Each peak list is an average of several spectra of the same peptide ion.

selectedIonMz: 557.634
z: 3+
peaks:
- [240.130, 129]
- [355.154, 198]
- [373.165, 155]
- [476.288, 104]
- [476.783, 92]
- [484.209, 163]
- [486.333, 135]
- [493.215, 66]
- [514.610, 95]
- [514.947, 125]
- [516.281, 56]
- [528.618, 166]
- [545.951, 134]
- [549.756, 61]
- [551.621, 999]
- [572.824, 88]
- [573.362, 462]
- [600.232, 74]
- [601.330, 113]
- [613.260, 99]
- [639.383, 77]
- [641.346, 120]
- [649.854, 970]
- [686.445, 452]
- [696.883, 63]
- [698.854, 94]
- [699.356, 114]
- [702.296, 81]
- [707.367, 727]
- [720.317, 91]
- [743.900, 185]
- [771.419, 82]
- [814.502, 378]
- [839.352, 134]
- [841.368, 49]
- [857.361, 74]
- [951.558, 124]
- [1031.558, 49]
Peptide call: EKDPSYHQLSLVVR (0.99)
Mods: none
Theoretical neutral mass: 1669.8788 Da
Residues the ladder does not order: S5-Y6, L11-R14
Fragment matches:
parent-H2O^3 551.621
y11^2 649.854
y12^2 707.367
y5 573.362
y6 686.445
y7 814.502
b3-H2O 355.154
b8-H2O^2 484.209
b3 373.165
y4 486.333
b7-H2O 839.352
b2-H2O 240.130
y13^3+i 514.947
y8 951.558
y11-NH3^2 641.346
y12-NH3^2+i 699.356
y10^2 601.330
y8^2 476.288
int. PSYHQ 613.260
y13^3 514.610
y12-NH3^2 698.854
y8^2+i 476.783
y13^2 771.419
b6-H2O 702.296
b7 857.361
b8^2 493.215
b9^2 549.756

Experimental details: Species sampled: Zea mays. MS2 fragmentation method: CID.